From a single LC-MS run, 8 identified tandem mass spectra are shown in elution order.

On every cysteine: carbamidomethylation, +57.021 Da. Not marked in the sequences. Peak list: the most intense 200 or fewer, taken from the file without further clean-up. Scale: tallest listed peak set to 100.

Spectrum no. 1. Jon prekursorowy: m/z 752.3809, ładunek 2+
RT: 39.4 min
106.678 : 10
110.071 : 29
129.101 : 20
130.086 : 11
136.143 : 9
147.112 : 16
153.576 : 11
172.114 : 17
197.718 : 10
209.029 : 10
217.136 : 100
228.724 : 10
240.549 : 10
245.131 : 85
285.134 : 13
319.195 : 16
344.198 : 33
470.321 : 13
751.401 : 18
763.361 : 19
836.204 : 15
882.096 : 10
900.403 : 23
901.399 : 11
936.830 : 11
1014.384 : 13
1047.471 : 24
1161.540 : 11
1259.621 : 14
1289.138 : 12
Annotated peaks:
m/z 147.112: y1+ +K
m/z 319.195: y3+ +TA
m/z 763.361: y7+
m/z 900.403: y8+ +H
m/z 1047.471: y9+ +F
m/z 1259.621: y11+ +VL
m/z 245.131: b2+ +MI
m/z 344.198: b3+ +V
m/z 129.101: y1-H2O+
m/z 130.086: y1-NH3+
m/z 217.136: a2+
m/z 285.134: int(FH)
m/z 110.071: imm H
m/z 901.399: y8+ isotope
Top hit: MIVLFHSNNETAK - near certain
Bonds covered: 7 of 12
Organism: Nitrospira moscoviensis

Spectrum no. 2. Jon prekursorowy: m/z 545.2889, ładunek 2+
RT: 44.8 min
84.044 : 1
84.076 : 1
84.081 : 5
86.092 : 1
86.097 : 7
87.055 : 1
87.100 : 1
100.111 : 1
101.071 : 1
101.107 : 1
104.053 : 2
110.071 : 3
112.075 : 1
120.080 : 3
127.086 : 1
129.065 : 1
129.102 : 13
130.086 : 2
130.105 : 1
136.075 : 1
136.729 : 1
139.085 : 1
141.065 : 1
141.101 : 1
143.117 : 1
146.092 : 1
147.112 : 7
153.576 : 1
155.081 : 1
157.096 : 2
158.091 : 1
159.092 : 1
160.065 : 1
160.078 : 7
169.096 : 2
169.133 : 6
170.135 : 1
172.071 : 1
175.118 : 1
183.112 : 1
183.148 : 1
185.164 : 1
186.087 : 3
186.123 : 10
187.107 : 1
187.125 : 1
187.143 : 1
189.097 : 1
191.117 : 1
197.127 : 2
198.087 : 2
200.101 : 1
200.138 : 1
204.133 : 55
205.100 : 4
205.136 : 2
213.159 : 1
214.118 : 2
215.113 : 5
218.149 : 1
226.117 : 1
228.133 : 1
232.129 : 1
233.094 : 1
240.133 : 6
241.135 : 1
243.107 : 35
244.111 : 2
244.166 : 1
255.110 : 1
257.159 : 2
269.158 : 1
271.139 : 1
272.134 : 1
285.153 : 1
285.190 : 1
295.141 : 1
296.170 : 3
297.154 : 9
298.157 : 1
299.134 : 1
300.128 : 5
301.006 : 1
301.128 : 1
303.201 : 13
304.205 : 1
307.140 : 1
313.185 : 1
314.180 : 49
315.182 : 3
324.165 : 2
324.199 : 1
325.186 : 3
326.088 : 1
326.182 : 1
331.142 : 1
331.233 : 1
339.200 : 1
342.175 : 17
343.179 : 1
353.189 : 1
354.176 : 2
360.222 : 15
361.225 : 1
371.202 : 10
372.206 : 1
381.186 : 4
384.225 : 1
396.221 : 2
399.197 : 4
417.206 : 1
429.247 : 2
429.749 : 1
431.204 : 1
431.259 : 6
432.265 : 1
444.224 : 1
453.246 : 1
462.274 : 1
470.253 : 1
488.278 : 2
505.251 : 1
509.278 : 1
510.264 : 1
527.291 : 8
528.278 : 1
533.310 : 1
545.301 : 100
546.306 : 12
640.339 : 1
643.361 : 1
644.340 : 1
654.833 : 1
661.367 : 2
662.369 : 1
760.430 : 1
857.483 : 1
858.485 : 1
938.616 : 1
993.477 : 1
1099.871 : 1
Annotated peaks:
m/z 147.112: y1+ +K
m/z 218.149: y2+ +A
m/z 331.233: y3+ +I
m/z 462.274: y4+ +M
m/z 533.310: y5+ +A
m/z 661.367: y6+ +Q
m/z 760.430: y7+ +V
m/z 857.483: y8+ +P
m/z 429.247: y8++
m/z 233.094: b2+ +MT
m/z 129.102: y1-H2O+
m/z 130.086: y1-NH3+
m/z 200.138: y2-H2O+
m/z 644.340: y6-NH3+
m/z 205.100: a2+
m/z 84.044: imm Q-NH3
m/z 84.081: imm K-NH3
m/z 86.097: imm L/I
m/z 101.071: imm Q
m/z 101.107: imm K
m/z 104.053: imm M
m/z 87.100: imm L/I isotope
m/z 130.105: y1-H2O+ isotope
m/z 429.749: y8++ isotope
m/z 662.369: y6+ isotope
m/z 858.485: y8+ isotope
Top hit: MTPVQAMIAK - very likely
Bonds covered: 8 of 9
Organism: Nitrospira moscoviensis

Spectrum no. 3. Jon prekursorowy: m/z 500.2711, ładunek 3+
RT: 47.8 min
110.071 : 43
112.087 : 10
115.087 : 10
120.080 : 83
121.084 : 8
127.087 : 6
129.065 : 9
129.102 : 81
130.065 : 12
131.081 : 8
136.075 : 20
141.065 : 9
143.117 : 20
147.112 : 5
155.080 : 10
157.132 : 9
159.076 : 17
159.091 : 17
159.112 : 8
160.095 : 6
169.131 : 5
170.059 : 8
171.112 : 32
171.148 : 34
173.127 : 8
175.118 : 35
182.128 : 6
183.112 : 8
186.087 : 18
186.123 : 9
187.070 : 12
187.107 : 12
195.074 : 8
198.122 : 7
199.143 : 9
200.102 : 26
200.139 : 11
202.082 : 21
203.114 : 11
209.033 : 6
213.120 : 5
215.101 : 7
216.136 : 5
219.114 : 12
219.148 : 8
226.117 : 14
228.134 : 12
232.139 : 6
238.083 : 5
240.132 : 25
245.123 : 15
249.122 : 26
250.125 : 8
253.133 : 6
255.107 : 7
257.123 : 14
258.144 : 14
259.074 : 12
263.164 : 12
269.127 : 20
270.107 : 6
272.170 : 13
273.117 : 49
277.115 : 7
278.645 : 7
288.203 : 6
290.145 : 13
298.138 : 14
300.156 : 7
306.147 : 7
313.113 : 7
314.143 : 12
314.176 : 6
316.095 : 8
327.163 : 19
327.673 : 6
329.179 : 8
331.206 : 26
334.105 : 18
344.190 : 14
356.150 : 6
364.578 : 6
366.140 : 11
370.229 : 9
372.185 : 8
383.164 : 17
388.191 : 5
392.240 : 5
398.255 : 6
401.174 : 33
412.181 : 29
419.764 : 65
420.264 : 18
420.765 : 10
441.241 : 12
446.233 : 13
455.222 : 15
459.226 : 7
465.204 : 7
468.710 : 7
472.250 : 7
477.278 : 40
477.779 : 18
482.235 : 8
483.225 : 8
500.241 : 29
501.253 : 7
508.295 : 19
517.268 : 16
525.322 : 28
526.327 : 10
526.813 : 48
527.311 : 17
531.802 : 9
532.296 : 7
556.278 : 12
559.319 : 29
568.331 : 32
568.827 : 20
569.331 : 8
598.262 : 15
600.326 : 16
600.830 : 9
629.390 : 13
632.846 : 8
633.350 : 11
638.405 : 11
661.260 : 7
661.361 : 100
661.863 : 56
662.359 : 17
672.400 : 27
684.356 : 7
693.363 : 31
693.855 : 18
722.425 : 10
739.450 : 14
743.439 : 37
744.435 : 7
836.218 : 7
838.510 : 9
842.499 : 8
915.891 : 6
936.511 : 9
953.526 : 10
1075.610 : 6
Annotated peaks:
m/z 175.118: y1+ +R
m/z 272.170: y2+ +P
m/z 525.322: y4+ +PR
m/z 263.164: y4++
m/z 638.405: y5+ +I
m/z 739.450: y6+ +T
m/z 370.229: y6++
m/z 838.510: y7+ +V
m/z 419.764: y7++
m/z 477.278: y8++ +D
m/z 526.813: y9++ +V
m/z 600.326: y10++ +M[Oxidation]
m/z 693.363: y12++ +GE
m/z 171.112: b2+ +IG
m/z 300.156: b3+ +E
m/z 508.295: y4-NH3+
m/z 722.425: y6-NH3+
m/z 936.511: y8-NH3+
m/z 568.331: y10-CH4SO++
m/z 661.361: y12-CH4SO++
m/z 684.356: y12-H2O++
m/z 143.117: a2+
m/z 316.095: int(GEM[Oxidation]-H2O)
m/z 334.105: int(GEM[Oxidation])
m/z 112.087: imm R-NH3
m/z 420.264: y7++ isotope
m/z 420.765: y7++ 2nd isotope
m/z 477.779: y8++ isotope
m/z 526.327: y4+ isotope
m/z 527.311: y9++ isotope
m/z 568.827: y10-CH4SO++ isotope
m/z 569.331: y10-CH4SO++ 2nd isotope
m/z 600.830: y10++ isotope
m/z 661.863: y12-CH4SO++ isotope
m/z 662.359: y12-CH4SO++ 2nd isotope
Top hit: IGEM[Oxidation]VDVTIPRPR - near certain
Bonds covered: 11 of 12
Organism: Nitrospira moscoviensis

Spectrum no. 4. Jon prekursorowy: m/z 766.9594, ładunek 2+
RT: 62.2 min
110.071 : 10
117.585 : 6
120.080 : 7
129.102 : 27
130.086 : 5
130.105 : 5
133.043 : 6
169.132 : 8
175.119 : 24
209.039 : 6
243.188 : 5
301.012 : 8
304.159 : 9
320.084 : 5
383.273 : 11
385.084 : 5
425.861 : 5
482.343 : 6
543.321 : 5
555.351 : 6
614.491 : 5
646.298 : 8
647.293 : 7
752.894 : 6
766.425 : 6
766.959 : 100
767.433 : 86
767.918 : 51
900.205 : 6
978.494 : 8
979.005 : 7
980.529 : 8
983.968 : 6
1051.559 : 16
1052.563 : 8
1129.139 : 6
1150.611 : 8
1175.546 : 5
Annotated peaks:
m/z 175.119: y1+ +R
m/z 304.159: y2+ +E
m/z 1051.559: y9+
m/z 383.273: b3+ +IIR
m/z 482.343: b4+ +V
m/z 766.959: parent++
m/z 1052.563: y9+ isotope
Top hit: IIRVPLPPLTEER - very likely
Bonds covered: 4 of 12
Organism: Nitrospira moscoviensis

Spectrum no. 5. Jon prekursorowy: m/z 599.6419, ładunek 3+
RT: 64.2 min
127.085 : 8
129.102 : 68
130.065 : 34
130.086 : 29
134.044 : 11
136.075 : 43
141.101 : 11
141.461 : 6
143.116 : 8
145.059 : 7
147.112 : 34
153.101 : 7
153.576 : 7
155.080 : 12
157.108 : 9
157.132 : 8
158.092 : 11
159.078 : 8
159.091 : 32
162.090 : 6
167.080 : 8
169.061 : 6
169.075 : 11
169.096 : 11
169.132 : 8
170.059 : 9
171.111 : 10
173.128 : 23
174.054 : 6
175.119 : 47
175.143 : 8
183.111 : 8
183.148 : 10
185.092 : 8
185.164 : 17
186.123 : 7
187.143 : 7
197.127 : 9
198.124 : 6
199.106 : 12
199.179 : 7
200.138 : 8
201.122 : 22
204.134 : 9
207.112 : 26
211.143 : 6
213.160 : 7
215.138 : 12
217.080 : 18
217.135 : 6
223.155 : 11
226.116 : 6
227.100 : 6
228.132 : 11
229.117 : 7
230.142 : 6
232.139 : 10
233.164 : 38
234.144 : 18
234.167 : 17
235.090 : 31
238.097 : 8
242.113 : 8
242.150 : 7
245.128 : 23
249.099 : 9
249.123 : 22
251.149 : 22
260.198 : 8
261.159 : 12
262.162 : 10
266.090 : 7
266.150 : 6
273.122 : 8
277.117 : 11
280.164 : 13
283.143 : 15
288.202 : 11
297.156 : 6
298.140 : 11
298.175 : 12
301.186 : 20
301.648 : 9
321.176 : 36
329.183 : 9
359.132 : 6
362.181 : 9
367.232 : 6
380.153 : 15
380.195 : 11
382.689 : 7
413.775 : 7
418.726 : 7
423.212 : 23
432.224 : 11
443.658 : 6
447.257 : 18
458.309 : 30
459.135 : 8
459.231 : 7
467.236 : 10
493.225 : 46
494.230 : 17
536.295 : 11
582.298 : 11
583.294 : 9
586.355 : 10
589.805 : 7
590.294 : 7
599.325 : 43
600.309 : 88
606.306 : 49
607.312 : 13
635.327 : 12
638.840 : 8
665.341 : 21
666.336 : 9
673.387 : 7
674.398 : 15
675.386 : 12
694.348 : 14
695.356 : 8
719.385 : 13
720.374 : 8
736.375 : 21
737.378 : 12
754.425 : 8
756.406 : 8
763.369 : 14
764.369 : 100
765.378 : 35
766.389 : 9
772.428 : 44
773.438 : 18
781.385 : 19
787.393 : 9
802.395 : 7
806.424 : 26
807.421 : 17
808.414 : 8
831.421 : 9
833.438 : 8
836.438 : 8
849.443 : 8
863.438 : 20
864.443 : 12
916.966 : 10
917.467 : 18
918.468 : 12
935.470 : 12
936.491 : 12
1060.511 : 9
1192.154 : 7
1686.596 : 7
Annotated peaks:
m/z 147.112: y1+ +K
m/z 234.144: y2+ +S
m/z 321.176: y3+ +S
m/z 493.225: y5+ +GD
m/z 606.306: y6+ +L
m/z 719.385: y7+ +L
m/z 806.424: y8+ +S
m/z 467.236: b3+ +YFR
m/z 635.327: b5+ +PA
m/z 764.369: b6+ +E
m/z 382.689: b6++
m/z 863.438: b7+ +V
m/z 432.224: b7++
m/z 129.102: y1-H2O+
m/z 130.086: y1-NH3+
m/z 459.231: y9-NH3++
m/z 808.414: y15-H2O++
m/z 423.212: b7-H2O++
m/z 1060.511: b9-H2O+
m/z 283.143: a2+
m/z 736.375: a6+
m/z 298.140: int(PAE)
m/z 329.183: int(QSL)
m/z 136.075: imm Y
m/z 494.230: y5+ isotope
m/z 607.312: y6+ isotope
m/z 737.378: a6+ isotope
m/z 765.378: b6+ isotope
m/z 807.421: y8+ isotope
m/z 864.443: b7+ isotope
Top hit: YFRPAEVQSLLGDSSK - near certain
Bonds covered: 11 of 15
Organism: Nitrospira moscoviensis

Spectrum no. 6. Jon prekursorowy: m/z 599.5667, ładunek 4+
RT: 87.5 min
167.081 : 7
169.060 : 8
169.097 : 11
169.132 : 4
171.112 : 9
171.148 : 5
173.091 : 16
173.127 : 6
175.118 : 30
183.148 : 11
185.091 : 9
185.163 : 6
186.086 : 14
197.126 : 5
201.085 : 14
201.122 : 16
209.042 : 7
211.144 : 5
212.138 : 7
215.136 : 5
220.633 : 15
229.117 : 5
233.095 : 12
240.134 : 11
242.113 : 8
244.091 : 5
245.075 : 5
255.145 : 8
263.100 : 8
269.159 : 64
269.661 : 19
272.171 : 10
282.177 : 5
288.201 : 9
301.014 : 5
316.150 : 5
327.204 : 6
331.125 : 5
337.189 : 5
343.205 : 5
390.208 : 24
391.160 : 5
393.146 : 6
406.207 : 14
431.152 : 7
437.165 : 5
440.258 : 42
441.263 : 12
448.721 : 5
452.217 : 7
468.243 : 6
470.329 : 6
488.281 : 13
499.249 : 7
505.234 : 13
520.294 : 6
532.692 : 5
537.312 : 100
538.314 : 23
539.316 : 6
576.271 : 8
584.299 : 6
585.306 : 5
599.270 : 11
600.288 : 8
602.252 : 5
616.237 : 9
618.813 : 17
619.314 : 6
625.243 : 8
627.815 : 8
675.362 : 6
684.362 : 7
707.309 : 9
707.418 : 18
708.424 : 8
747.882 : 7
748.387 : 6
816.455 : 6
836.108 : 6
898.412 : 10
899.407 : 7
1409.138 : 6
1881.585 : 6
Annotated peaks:
m/z 175.118: y1+ +R
m/z 272.171: y2+ +P
m/z 343.205: y3+ +A
m/z 440.258: y4+ +P
m/z 220.633: y4++
m/z 537.312: y5+ +P
m/z 269.159: y5++
m/z 707.418: y7+ +GI
m/z 255.145: y2-NH3+
m/z 675.362: y13-NH3++
m/z 898.412: b8-H2O+
m/z 233.095: a2+
m/z 169.097: int(PA)
m/z 171.112: int(LG)
m/z 183.148: int(IP-CO)
m/z 186.086: int(AN)
m/z 201.122: int(DL-CO)
m/z 211.144: int(IP)
m/z 229.117: int(DL)
m/z 263.100: int(FD)
m/z 391.160: int(QFD)
m/z 269.661: y5++ isotope
m/z 441.263: y4+ isotope
m/z 538.314: y5+ isotope
m/z 539.316: y5+ 2nd isotope
m/z 708.424: y7+ isotope
m/z 899.407: b8-H2O+ isotope
Top hit: EMANDNKLLGQFDLVGIPPAPR - very likely
Bonds covered: 6 of 21
Organism: Nitrospira moscoviensis

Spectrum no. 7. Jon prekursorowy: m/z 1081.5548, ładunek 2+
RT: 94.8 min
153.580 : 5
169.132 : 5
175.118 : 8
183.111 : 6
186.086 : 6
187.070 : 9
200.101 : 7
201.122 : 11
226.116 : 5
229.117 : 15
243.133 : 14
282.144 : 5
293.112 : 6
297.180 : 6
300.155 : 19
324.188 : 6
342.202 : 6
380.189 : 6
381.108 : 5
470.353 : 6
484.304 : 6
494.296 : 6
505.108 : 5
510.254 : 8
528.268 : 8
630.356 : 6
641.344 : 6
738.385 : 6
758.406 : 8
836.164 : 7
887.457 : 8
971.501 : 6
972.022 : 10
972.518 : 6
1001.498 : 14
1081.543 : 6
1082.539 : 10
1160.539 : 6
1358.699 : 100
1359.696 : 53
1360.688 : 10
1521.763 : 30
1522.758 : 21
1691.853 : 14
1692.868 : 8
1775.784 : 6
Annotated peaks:
m/z 175.118: y1+ +R
m/z 630.356: y6+
m/z 758.406: y7+ +Q
m/z 887.457: y8+ +E
m/z 1001.498: y9+ +N
m/z 1358.699: y12+ +PFL
m/z 1521.763: y13+ +Y
m/z 1691.853: y15+ +GL
m/z 229.117: b2+ +EV
m/z 342.202: b3+ +L
m/z 528.268: b5+ +EG
m/z 641.344: b6+ +L
m/z 324.188: b3-H2O+
m/z 510.254: b5-H2O+
m/z 201.122: a2+
m/z 187.070: int(EG)
m/z 200.101: int(QA)
m/z 243.133: int(LE)
m/z 282.144: int(LEG-H2O)
m/z 300.155: int(LEG)
m/z 1359.696: y12+ isotope
m/z 1360.688: y12+ 2nd isotope
m/z 1522.758: y13+ isotope
m/z 1692.868: y15+ isotope
Top hit: EVLEGLYPFLNEQATSPVR - near certain
Bonds covered: 11 of 18
Organism: Nitrospira moscoviensis

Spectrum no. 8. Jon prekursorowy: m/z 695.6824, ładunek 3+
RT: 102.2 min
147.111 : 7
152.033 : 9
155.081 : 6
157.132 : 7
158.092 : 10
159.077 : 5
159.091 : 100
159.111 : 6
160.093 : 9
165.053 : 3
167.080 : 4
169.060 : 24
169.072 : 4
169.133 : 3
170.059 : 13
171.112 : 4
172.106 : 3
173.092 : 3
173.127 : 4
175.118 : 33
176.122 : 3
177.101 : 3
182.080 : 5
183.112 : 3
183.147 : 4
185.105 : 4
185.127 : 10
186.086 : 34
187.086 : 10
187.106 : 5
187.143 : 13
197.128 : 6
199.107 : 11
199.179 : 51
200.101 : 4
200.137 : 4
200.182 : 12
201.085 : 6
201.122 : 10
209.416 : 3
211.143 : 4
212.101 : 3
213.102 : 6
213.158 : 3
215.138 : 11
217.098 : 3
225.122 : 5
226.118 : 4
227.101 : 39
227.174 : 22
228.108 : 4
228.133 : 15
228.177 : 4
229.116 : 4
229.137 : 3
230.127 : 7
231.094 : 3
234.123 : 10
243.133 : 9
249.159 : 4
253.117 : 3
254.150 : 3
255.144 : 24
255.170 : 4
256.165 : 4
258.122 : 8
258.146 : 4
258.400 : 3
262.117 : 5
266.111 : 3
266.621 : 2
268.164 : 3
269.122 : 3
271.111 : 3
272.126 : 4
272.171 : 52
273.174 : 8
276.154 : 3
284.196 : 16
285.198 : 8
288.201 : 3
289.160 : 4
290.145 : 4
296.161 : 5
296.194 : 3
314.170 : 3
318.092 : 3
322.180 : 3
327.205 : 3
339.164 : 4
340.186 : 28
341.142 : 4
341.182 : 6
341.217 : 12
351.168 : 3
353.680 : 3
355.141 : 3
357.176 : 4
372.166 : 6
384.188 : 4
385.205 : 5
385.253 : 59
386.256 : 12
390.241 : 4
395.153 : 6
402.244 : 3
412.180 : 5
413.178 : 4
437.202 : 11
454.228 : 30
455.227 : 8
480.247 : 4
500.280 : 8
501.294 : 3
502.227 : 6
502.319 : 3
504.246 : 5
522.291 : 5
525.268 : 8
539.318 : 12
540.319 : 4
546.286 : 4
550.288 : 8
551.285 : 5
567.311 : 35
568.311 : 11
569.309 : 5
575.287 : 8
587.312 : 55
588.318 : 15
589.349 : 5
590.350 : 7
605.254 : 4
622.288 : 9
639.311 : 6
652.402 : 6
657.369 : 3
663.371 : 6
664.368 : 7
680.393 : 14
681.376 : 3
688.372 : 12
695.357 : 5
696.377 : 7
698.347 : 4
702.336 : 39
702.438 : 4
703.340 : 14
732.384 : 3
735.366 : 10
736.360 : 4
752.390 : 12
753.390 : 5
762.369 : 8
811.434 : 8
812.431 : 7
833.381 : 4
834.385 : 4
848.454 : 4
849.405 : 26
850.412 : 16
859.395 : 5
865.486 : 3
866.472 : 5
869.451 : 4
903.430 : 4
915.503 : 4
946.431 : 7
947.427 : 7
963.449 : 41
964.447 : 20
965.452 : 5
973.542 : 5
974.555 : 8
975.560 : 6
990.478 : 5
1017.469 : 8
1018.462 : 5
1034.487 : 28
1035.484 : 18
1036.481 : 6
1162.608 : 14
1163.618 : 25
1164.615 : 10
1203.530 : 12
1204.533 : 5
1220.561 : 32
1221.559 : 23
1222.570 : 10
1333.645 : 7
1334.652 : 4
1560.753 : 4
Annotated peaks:
m/z 175.118: y1+ +R
m/z 272.171: y2+ +P
m/z 385.253: y3+ +L
m/z 500.280: y4+ +D
m/z 587.312: y5+ +S
m/z 702.336: y6+ +D
m/z 849.405: y7+ +F
m/z 963.449: y8+ +N
m/z 1034.487: y9+ +A
m/z 1220.561: y10+ +W
m/z 1333.645: y11+ +I
m/z 186.086: b2+ +AN
m/z 412.180: b4+ +PE
m/z 525.268: b5+ +L
m/z 639.311: b6+ +N
m/z 752.390: b7+ +L
m/z 946.431: y8-NH3+
m/z 1017.469: y9-NH3+
m/z 1203.530: y10-NH3+
m/z 169.060: b2-NH3+
m/z 266.111: b3-NH3+
m/z 395.153: b4-NH3+
m/z 735.366: b7-NH3+
m/z 848.454: b8-NH3+
m/z 158.092: a2+
m/z 255.144: a3+
m/z 384.188: a4+
m/z 183.147: int(LP-CO)
m/z 199.107: int(PE-CO)
m/z 200.137: int(LN-CO)
m/z 201.122: int(DL-CO)
m/z 211.143: int(LP)
m/z 212.101: int(NP)
m/z 215.138: int(EL-CO)
m/z 225.122: int(EL-H2O)
m/z 227.101: int(PE)
m/z 228.133: int(LN)
m/z 229.116: int(DL)
m/z 230.127: int(WA-CO)
m/z 234.123: int(NF-CO)
m/z 243.133: int(EL)
m/z 258.122: int(WA)
m/z 262.117: int(NF)
m/z 318.092: int(DSD)
m/z 339.164: int(ELN-H2O)
m/z 340.186: int(PEL)
m/z 341.142: int(NPE)
m/z 341.217: int(LNL)
m/z 357.176: int(ELN)
m/z 372.166: int(WAN)
m/z 454.228: int(NPEL)
m/z 567.311: int(PELNL)
m/z 680.393: int(PELNLI)
m/z 159.091: imm W
m/z 160.093: imm W isotope
m/z 176.122: y1+ isotope
m/z 229.137: int(LN) isotope
m/z 273.174: y2+ isotope
m/z 386.256: y3+ isotope
m/z 455.227: int(NPEL) isotope
m/z 568.311: int(PELNL) isotope
m/z 588.318: y5+ isotope
m/z 703.340: y6+ isotope
m/z 753.390: b7+ isotope
m/z 850.412: y7+ isotope
m/z 947.427: y8-NH3+ isotope
m/z 964.447: y8+ isotope
m/z 965.452: y8+ 2nd isotope
m/z 1035.484: y9+ isotope
m/z 1036.481: y9+ 2nd isotope
m/z 1204.533: y10-NH3+ isotope
m/z 1221.559: y10+ isotope
m/z 1222.570: y10+ 2nd isotope
m/z 1334.652: y11+ isotope
Top hit: ANPELNLIWANFDSDLPR - near certain
Bonds covered: 15 of 17
Organism: Nitrospira moscoviensis
Likely also present: ILGMGDVLSLIEK/2 at m/z 694.39, with y1+ 147.111, b2+ 227.174, y2+ 276.154, b3+ 284.196, y4+ 502.319, y5+ 589.349, y6+ 702.438

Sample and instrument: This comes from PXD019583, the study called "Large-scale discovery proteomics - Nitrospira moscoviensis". The sample under study is from Nitrospira moscoviensis. Experimental condition: run type: fraction series; strain: M-1; genome: NZ_CP011801.1; material: cells; medium: NOB mineral salts medium with nitrite; setting: membrane bioreactor, steady state; extract: soluble protein fraction, high pH reversed-phase fractionated; fraction: high pH fraction 6. Digested with trypsin. MS used: Q Exactive.